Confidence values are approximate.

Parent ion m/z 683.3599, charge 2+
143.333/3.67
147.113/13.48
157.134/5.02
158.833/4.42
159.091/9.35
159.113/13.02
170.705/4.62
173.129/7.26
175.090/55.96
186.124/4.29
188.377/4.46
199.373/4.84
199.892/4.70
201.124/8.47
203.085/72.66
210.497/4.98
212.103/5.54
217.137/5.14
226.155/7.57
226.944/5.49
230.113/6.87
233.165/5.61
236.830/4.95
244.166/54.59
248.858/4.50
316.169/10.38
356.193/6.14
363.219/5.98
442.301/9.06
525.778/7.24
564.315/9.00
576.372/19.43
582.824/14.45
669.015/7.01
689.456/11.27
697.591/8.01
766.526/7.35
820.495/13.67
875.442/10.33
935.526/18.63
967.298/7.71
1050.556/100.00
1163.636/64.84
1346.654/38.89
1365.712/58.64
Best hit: MALDDMISTLKK
Chance of being right: 99%
Precursor mass error: +0.6 ppm; Protein: T-complex protein 1 subunit gamma (Cct3, P80318); Location: 128-139; Measured neutral mass: 1364.705 Da
Labelled peaks:
y_1+	147.11
y_5+	576.37
y_6+	689.46
y_7+	820.50
y_8+	935.53
y_9+	1050.56
y_9++	525.78
y_10+	1163.64
b_2+	203.09
b_3+	316.17
a_2+	175.09
p+	1365.71
internal IS-CO	173.13
internal IS	201.12

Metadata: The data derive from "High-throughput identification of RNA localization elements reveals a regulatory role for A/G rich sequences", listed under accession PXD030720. The biological source of the sample is Mus musculus. Cleavage enzyme: trypsin. Spectrometer: Q Exactive HF. Fragment peaks have been charge-reduced to 1+ wherever their charge could be determined.